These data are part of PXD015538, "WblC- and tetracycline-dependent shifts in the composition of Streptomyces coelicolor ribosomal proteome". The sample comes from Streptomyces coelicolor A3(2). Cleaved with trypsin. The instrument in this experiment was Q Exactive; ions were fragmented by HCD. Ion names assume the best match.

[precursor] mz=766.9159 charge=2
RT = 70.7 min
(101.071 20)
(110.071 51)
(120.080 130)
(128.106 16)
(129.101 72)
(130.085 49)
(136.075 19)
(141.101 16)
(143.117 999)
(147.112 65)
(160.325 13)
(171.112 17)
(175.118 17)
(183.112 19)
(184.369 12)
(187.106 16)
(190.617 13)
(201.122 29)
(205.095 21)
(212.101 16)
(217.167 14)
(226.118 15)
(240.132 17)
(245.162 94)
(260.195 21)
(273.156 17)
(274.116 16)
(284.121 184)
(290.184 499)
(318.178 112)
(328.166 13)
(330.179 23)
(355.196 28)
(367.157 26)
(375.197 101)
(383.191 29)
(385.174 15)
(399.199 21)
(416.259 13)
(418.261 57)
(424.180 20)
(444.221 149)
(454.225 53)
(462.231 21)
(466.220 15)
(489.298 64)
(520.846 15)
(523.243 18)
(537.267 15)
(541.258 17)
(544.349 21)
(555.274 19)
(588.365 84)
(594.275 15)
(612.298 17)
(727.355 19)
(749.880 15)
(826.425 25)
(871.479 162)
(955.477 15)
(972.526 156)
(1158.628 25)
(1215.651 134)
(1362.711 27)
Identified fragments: 147.112 (y1 +K), 260.195 (y2 +I), 418.261 (y4 +SA), 489.298 (y5 +A), 588.365 (y6 +V), 871.479 (y9 +PAD), 972.526 (y10 +T), 1158.628 (y12 +SV), 1215.651 (y13 +G), 1362.711 (y14 +F), 171.112 (b1 +[+57.0215]-L), 318.178 (b2 +F), 375.197 (b3 +G), 462.231 (b4 +S), 129.101 (y1-H2O), 130.085 (y1-NH3), 444.221 (b4-H2O), 143.117 (a1), 290.184 (a2), 183.112 (int VT-H2O), 187.106 (int SV), 201.122 (int VT), 205.095 (int FG), 284.121 (int PAD), 383.191 (int PADV), 454.225 (int PADVA), 541.258 (int PADVAS), 120.080 (imm. F)
Top hit: [+57.0215]-LFGSVTPADVASAIK (prob. 90%)
Modifications: carbamidomethylation on the N-terminus
Elemental formula: C69H113N17O22
Monoisotopic mass: 1531.8246 Da
Error: -4.8 ppm
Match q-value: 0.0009
Source protein: Large ribosomal subunit protein bL9 (rplI, Q9X8U5)
Protein positions: 89-103
Species: Streptomyces coelicolor
Neutral mass: 1531.817 Da